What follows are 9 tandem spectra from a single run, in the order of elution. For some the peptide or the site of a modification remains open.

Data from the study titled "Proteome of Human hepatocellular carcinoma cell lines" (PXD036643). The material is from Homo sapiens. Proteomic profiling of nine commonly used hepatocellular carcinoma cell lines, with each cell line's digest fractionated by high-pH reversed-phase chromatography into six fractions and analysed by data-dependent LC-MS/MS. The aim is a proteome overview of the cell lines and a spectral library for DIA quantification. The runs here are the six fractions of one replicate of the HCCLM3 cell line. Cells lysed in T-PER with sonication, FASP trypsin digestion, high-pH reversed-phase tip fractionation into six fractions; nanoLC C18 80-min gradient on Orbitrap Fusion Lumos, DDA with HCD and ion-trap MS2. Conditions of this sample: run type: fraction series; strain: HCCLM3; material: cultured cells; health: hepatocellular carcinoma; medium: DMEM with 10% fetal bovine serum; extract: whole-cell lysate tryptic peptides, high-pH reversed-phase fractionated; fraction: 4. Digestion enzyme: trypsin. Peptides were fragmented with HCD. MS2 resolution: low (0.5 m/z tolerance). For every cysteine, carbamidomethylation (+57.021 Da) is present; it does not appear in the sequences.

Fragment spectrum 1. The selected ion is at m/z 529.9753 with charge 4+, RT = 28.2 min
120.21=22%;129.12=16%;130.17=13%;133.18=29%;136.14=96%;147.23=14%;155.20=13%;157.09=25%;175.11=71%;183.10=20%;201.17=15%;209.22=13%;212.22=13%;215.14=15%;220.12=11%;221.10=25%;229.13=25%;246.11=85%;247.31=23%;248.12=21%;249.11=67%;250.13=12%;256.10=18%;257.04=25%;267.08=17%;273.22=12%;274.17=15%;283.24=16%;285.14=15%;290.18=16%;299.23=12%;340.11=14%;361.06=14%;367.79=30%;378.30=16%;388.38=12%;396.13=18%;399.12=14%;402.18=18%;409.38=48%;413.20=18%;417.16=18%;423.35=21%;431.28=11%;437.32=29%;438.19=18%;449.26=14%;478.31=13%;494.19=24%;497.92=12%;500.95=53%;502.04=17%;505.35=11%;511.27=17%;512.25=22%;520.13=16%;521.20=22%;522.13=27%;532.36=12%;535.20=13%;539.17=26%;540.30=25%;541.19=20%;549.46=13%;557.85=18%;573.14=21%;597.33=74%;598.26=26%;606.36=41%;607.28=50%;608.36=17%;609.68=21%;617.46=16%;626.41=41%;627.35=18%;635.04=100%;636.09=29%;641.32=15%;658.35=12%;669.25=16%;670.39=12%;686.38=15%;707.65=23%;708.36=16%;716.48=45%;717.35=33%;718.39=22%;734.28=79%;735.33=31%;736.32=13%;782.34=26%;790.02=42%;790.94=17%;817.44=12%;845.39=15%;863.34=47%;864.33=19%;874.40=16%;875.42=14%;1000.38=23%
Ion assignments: y1 175.11; y2 290.18; y3 437.32; y4 597.33; y5 734.28; y6 863.34; y7 1000.38; y7(2+) 500.95; y8(2+) 557.85; y9(2+) 606.36; y10(2+) 635.04; y11(2+) 716.48; y12(2+) 790.02; b2 274.17; b3 402.18; b4 539.17; b5 686.38; y1-18 157.09; b2-18 256.10; b5-17 669.25; a2 246.11; immonium F 120.21; immonium Y 136.14; y4 M+1 598.26; y5 M+1 735.33; y6 M+1 864.33
Top candidate: CLQHFYGPNHEHCFN[+0.9840]R, almost certain, 99%

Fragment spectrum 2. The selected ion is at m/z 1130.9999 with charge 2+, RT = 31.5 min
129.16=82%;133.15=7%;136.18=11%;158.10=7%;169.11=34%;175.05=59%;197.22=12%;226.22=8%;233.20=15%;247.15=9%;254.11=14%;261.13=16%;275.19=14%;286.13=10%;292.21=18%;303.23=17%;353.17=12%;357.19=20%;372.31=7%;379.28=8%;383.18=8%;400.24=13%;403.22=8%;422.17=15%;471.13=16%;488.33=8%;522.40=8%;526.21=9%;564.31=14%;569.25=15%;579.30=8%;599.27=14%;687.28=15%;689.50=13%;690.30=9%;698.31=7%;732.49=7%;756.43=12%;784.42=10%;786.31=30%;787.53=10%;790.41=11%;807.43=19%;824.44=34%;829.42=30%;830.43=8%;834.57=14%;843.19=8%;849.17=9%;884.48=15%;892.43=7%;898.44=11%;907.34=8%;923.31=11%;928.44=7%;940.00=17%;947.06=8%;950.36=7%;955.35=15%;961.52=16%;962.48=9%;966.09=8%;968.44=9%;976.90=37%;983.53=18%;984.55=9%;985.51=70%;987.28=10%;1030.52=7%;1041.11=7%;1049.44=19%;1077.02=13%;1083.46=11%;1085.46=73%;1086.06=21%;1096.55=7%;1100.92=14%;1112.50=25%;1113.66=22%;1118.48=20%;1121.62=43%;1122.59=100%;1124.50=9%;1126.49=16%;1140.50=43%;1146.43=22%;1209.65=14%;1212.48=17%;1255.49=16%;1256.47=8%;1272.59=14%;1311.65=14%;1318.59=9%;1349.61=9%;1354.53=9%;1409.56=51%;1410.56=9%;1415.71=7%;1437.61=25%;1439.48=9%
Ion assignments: y1 175.05; y2 303.23; y4 564.31; y6 824.44; y7 961.52; y8 1121.62; y9 1272.59; y15(2+) 985.51; y16(2+) 1049.44; b2 292.21; b4 488.33; b9 1140.50; b11 1437.61; y1-17 158.10; y2-17 286.13; y3-17 400.24; y9-17 1255.49; b2-17 275.19; b3-17 372.31; a9 1112.50; y6-17 or y12(2+) 807.43; y7 M+1 962.48; y9-17 M+1 1256.47
Top candidate: YKPVCNQVECHPYFNQR and a sodium ion in place of a proton (+21.982 Da), position not fixed by the fragments, highly likely, 90%

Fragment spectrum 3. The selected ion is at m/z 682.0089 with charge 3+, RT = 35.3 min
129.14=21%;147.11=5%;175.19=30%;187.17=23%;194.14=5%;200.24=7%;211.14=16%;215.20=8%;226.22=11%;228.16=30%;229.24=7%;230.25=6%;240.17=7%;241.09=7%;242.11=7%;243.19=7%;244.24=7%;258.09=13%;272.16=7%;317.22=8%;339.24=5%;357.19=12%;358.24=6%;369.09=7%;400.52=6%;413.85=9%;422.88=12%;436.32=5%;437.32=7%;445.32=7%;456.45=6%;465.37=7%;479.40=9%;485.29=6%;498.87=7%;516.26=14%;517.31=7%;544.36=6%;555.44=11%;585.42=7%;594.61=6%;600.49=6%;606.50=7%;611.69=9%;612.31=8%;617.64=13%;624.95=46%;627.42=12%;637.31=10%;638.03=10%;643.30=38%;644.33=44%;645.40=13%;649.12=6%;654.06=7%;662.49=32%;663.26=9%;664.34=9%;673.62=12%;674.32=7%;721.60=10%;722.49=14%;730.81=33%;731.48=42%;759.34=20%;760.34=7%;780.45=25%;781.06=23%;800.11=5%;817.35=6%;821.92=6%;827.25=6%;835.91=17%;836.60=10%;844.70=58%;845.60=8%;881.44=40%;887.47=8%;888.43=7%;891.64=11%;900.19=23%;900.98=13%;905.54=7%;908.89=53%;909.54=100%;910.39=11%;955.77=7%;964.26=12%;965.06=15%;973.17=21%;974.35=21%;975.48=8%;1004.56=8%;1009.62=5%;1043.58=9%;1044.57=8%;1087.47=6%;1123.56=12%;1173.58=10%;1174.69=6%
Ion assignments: nothing assigned
Top candidate: no peptide assigned

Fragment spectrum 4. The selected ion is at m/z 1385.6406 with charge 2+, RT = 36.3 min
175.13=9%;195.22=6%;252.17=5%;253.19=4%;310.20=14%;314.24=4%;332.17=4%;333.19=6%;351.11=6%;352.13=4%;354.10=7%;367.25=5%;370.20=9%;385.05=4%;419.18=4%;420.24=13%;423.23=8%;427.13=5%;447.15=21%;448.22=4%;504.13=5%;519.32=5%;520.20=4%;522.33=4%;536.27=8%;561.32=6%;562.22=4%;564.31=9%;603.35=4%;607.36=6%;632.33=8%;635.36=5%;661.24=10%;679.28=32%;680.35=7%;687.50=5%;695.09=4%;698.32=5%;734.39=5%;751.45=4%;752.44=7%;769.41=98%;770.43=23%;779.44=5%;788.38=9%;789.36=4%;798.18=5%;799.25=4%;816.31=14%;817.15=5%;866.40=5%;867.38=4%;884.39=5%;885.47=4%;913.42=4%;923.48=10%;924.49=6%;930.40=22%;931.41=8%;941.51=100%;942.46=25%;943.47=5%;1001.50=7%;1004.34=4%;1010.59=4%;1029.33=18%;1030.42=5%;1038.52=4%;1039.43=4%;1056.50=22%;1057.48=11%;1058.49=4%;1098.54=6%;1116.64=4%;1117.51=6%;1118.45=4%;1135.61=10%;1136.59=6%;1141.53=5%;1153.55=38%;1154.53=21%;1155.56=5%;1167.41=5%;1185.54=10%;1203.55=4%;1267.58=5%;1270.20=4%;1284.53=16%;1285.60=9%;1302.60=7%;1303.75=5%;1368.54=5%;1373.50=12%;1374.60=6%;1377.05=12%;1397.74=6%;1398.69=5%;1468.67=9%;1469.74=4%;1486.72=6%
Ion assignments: y1 175.13; y3 333.19; y4 420.24; y5 519.32; y6 632.33; y7 769.41; y8 884.39; y9 941.51; y10 1056.50; y11 1153.55; y13 1397.74; y14 1468.67; b3 370.20; b4 427.13; b5 564.31; b6 679.28; b7 816.31; b8 930.40; b9 1029.33; b11 1203.55; b12 1302.60; b13 1373.50; b14 1486.72; y7-18 751.45; y7-17 752.44; y8-18 866.40; y9-18 923.48; y10-18 1038.52; y10-17 1039.43; y11-18 1135.61; y12-17 1267.58; b6-18 661.24; b8-17 913.42; b10-18 1098.54; b11-18 1185.54; a5 536.27; a7 788.38; b12-18 or y12 1284.53; b6 M+1 680.35; y7 M+1 770.43; b7 M+1 817.15; b8 M+1 931.41; y9 M+1 942.46; b9 M+1 1030.42; y10 M+1 1057.48; y11 M+1 1154.53; b12 M+1 1303.75; b13 M+1 1374.60; y13 M+1 1398.69
Top candidate: TMHGHDHNVSSVAIMPN[+0.9840]GDHIVSASR, almost certain, 98%

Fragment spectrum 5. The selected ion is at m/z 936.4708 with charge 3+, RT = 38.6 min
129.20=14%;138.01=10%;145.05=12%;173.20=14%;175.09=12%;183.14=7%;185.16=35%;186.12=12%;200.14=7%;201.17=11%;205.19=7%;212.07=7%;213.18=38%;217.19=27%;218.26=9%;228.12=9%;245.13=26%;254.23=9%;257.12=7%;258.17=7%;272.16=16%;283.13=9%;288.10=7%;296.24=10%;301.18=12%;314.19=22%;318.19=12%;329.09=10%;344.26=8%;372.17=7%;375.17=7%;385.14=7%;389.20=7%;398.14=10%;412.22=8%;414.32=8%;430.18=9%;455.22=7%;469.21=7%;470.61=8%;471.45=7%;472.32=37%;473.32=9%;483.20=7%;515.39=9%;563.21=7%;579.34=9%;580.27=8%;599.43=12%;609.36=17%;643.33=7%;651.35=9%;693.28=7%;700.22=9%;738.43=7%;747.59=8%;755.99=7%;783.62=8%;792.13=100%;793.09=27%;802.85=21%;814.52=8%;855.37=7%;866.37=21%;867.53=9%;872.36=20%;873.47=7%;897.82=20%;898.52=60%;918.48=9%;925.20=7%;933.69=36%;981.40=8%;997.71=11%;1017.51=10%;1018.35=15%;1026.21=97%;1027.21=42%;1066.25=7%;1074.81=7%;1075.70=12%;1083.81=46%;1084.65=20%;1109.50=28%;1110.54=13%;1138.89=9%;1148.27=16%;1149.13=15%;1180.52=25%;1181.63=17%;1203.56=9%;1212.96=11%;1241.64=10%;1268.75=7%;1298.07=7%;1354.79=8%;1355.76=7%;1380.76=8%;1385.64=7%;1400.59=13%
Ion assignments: y1 175.09; y2 272.16; y15(2+) 792.13; y17(2+) 897.82; y18(2+) 933.69; y19(2+) 997.71; y20(2+) 1026.21; y21(2+) 1083.81; y22(2+) 1148.27; y25(2+) 1298.07; b2 213.18; b3 314.19; b4 385.14; b8 814.52; b25(2+) 1268.75; y2-18 254.23; y6-17 693.28; y10-17 1109.50; y11-17 1180.52; y13-17 1380.76; b3-18 296.24; a2 185.16; y11(2+) or y17(3+) 599.43; y11-17 M+1 1181.63
Top candidate: IVTAQEN[+0.9840]GKAPDGQTVAGEVMGPQRPR, almost certain, 98%

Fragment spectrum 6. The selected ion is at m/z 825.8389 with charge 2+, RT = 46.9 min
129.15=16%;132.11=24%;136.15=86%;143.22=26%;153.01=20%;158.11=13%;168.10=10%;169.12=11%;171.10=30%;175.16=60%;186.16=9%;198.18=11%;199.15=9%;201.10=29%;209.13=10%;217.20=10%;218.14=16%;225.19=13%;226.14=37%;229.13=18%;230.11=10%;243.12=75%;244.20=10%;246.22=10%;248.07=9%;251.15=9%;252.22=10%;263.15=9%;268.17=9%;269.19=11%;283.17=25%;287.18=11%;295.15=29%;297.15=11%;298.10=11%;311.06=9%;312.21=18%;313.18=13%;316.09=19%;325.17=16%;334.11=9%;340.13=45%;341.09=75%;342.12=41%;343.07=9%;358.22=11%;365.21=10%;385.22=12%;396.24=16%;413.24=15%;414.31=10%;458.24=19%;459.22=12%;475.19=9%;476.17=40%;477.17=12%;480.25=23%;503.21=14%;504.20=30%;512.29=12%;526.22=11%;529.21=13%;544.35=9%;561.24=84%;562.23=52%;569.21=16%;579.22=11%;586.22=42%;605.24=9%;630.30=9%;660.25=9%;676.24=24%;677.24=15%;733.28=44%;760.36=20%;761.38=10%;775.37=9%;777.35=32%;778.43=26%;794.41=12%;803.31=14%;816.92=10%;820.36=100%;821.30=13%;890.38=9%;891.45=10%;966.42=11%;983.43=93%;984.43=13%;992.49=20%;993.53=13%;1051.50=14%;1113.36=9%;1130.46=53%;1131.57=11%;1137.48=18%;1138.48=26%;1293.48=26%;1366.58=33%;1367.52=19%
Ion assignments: y1 175.16; y2 312.21; y4 529.21; y5 586.22; y6 733.28; y7 820.36; y8 983.43; y9 1130.46; y10 1293.48; b2 186.16; b3 243.12; b4 358.22; y2-17 295.15; y5-17 569.21; y8-17 966.42; b2-18 168.10; b2-17 169.12; b3-18 225.19; b3-17 226.14; b4-18 340.13; b4-17 341.09; b5-18 503.21; b5-17 504.20; a2 or y1-17 158.11; y7-17 or a7 803.31; prec-18(2+) 816.92; immonium Y 136.15; y7 M+1 821.30; y8 M+1 984.43; y9 M+1 1131.57
Top candidate: QGGDYFYSFGGCHR, almost certain, 99%

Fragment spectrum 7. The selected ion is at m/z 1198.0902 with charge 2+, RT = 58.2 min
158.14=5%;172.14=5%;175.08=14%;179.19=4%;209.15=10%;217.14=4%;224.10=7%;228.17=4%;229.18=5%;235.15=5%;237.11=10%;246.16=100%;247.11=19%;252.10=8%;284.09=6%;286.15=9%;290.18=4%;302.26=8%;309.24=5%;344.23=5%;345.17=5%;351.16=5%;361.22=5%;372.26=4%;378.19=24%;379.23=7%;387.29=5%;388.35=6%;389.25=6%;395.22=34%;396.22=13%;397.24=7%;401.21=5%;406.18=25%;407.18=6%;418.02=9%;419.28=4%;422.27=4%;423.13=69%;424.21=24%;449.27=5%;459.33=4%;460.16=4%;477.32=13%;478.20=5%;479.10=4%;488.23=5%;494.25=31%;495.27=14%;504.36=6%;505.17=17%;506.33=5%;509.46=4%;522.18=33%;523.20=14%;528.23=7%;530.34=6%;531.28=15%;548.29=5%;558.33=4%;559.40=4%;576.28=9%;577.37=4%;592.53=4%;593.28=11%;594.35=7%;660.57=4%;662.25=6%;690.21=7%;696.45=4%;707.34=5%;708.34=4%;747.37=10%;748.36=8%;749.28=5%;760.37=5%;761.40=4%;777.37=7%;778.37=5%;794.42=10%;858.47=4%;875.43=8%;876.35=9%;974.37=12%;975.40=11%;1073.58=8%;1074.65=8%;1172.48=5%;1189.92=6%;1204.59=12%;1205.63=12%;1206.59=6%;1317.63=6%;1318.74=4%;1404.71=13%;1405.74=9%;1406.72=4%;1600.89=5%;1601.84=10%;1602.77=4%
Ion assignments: y1 175.08; y2 246.16; y3 361.22; y4 418.02; y5 531.28; y7 747.37; y8 875.43; y9 974.37; y10 1073.58; y11 1204.59; y12 1317.63; y13 1404.71; y15 1600.89; b2 172.14; b3 286.15; b4 423.13; b5 522.18; b6 593.28; b7 707.34; b8 794.42; y1-17 158.14; y2-18 228.17; y2-17 229.18; y3-17 344.23; y4-17 401.21; y8-17 858.47; b4-17 406.18; b5-18 504.36; b5-17 505.17; b6-17 576.28; b7-17 690.21; b8-17 777.37; b12-18 1172.48; a4 395.22; a5 494.25; b4-17 M+1 407.18; b4 M+1 424.21; b5-17 M+1 506.33; b5 M+1 523.20; b6-17 M+1 577.37; y12 M+1 1318.74; y13 M+1 1405.74
Top candidate: NGNHVANSPVSIMVVQSEIGDAR as its M+1 isotope, highly likely, 90%

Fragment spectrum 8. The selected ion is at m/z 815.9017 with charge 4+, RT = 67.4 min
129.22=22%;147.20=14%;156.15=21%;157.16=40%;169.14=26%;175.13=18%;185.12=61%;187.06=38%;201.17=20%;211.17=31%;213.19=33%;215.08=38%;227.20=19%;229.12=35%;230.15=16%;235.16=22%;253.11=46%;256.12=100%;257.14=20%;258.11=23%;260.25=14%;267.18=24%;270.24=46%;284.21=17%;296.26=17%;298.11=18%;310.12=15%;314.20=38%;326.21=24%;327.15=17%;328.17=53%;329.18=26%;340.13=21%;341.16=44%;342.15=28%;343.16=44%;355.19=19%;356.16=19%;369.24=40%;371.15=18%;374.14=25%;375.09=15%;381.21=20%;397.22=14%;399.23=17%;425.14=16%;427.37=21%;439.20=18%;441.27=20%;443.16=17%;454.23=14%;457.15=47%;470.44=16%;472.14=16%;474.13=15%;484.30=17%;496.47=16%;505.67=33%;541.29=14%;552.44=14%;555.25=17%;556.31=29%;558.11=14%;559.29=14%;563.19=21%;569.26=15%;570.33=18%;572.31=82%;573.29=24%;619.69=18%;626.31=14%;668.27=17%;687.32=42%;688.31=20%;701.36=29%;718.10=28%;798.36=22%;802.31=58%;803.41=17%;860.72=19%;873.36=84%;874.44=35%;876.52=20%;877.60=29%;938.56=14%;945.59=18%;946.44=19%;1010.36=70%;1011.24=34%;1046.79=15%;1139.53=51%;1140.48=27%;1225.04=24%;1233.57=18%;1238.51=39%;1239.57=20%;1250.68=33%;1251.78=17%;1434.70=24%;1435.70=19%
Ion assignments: y1 175.13; y3 343.16; y5 572.31; y6 687.32; y7 802.31; y8 873.36; y9 1010.36; y9(2+) 505.67; y10 1139.53; y10(2+) 570.33; y11 1238.51; y13 1434.70; y16(2+) 877.60; y17(2+) 946.44; y23(2+) 1233.57; b3 256.12; b4 369.24; y2-17 229.12; y4-17 454.23; b2 or y1-18 157.16; y5 M+1 573.29; y6 M+1 688.31; y7 M+1 803.41; y8 M+1 874.44; y9 M+1 1011.24; y10 M+1 1140.48; y11 M+1 1239.57; y13 M+1 1435.70
Top candidate: VGVIVDVLSDTASNHN[+0.9840]GFPVVEHADDTQPAR, about even, 60% / VGVIVDVLSDTASNHNGFPVVEHADDTQPAR as its M+1 isotope, less likely, 20% / VGVIVDVLSDTASN[+0.9840]HNGFPVVEHADDTQPAR, less likely, 15%

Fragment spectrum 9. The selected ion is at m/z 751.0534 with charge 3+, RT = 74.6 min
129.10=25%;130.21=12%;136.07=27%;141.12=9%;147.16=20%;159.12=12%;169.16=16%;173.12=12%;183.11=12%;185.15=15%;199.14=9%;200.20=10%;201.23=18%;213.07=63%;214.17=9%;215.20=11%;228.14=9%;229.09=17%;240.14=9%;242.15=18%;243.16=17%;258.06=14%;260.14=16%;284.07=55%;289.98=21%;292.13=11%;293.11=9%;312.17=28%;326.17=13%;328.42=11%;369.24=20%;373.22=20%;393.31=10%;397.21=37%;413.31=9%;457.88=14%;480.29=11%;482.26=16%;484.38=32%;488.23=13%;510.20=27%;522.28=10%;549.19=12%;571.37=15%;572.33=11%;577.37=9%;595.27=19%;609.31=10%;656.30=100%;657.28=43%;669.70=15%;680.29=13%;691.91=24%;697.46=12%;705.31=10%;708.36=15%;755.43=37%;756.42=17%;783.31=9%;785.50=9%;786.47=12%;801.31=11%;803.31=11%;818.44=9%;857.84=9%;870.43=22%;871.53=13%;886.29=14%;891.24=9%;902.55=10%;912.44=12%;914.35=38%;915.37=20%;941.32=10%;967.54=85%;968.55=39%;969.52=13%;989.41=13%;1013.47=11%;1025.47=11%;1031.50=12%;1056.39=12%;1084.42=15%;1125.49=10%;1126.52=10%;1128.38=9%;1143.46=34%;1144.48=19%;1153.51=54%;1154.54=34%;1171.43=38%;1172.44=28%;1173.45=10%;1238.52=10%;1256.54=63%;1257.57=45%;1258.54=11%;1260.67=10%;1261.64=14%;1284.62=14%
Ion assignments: y1 147.16; y2 260.14; y3 373.22; y4 488.23; y6 656.30; y7 755.43; y8 870.43; y9 967.54; y9(2+) 484.38; b3 242.15; b8 914.35; b9 1013.47; b10 1084.42; b11 1171.43; b12 1284.62; b11-18 1153.51; b11-18(2+) 577.37; b2 or y1-18 129.10; immonium Y 136.07; y7 M+1 756.42; y8 M+1 871.53; b8 M+1 915.37; y9 M+1 968.55; b11-18 M+1 1154.54; b11 M+1 1172.44
Top candidate: GAIETYQEVASLPDVPADLLK with a sodium ion in place of a proton (+21.982 Da); the site is not settled, highly likely, 90%